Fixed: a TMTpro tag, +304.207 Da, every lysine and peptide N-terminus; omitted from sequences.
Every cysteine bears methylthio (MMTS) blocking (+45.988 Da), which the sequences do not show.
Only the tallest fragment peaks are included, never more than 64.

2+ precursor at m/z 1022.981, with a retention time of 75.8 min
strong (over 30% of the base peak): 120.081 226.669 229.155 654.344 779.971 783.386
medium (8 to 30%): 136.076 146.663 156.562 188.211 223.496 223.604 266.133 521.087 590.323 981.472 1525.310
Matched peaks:
120.081  imm. F
136.076  imm. Y
229.155  y2
654.344  b3
783.386  b4
Potential peptides:
#1 FSDEPPEVYGDFEPL	60%
#2 another sequence or form	40%
Neutral mass: 2043.947 Da

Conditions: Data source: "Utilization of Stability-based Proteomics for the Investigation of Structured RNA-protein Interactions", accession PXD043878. organism=Homo sapiens. Conditions of this sample: strain: LNCaP; material: nuclear lysate. Digestion protease: trypsin. The instrument in this experiment was Orbitrap Exploris 480; ions were fragmented by HCD.